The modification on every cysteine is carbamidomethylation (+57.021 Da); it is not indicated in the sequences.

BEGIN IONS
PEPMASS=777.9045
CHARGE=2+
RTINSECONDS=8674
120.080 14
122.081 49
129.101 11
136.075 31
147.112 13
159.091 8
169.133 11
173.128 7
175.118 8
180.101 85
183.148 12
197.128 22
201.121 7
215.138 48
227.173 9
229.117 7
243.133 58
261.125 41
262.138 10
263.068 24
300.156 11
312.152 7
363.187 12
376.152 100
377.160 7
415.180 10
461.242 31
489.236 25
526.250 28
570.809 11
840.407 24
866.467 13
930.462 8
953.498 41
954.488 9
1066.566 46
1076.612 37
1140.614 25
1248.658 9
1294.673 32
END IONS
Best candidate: LM(+15.99)DIIINSLYTDK (prob. 99%)
Modified residues: oxidation on M2
Chemical formula: C69H115N15O23S
Matched intensity: 55%
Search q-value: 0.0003
Residues the ladder does not order: L1-M2, N7-L9
Identified fragments: 376.152 b3, 1066.566 y9, 261.125 b2, 953.498 y8, 1294.673 y11, 461.242 a4, 136.075 Y immonium, 526.250 y4, 489.236 b4, 840.407 y7, 263.068 internal-M(+15.99)D, 197.128 b2-CH4SO, 147.112 y1, 363.187 y3, 129.101 y1-H2O, 262.138 y2, 227.173 internal-II, 173.128 internal-SL-CO, 201.121 internal-SL, 312.152 b3-CH4SO, 229.117 internal-DI

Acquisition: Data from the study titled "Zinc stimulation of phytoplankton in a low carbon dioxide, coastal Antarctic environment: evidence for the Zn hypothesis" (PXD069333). Recorded for this sample: organism: marine phytoplankton community (marine metagenome); material: seawater particulate biomass on GFF filter; setting: coastal Antarctic surface ocean, shipboard incubation. Digestion enzyme: trypsin. The instrument in this experiment was Orbitrap Fusion.